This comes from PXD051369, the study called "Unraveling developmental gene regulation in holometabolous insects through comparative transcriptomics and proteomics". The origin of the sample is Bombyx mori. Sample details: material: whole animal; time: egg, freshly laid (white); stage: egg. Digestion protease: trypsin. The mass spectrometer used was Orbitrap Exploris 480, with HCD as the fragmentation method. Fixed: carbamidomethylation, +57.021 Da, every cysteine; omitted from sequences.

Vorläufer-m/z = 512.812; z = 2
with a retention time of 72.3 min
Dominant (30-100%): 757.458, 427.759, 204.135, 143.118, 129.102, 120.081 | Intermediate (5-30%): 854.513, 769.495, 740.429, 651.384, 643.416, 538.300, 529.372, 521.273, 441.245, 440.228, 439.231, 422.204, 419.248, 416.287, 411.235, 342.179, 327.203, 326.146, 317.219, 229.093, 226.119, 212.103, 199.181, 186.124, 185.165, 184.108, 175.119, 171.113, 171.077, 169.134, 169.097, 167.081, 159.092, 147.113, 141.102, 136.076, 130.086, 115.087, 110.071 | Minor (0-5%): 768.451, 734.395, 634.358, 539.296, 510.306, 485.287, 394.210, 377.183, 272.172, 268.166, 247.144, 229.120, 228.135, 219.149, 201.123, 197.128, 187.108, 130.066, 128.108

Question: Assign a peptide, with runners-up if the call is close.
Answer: GIPNNIVLGK
Probability correct: 0.99

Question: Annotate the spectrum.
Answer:
* 129.102 = y1-H2O
* 130.086 = y1-NH3
* 143.118 = a2
* 147.113 = y1
* 171.113 = b2
* 184.108 = PN-CO internal
* 186.124 = y2-H2O
* 187.108 = y2-NH3
* 204.135 = y2
* 212.103 = PN internal
* 228.135 = NI internal
* 229.093 = NN internal
* 268.166 = b3
* 317.219 = y3
* 326.146 = PNN internal
* 327.203 = NIV internal
* 342.179 = NNI internal
* 416.287 = y4
* 419.248 = y8-NH3(2+)
* 427.759 = y8(2+)
* 439.231 = IPNN internal
* 441.245 = NNIV internal
* 529.372 = y5
* 538.300 = PNNIV internal
* 643.416 = y6
* 651.384 = PNNIVL internal
* 740.429 = y7-NH3
* 757.458 = y7
* 854.513 = y8

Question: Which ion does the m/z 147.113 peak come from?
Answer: m/z 147.113 is due to y1, that is, the last residue (K), charge 1+.

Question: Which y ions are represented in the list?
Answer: y1, y2, y3, y4, y5, y6, y7 and y8.

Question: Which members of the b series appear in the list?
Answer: b2 and b3.

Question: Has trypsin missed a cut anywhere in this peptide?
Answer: No missed cleavages.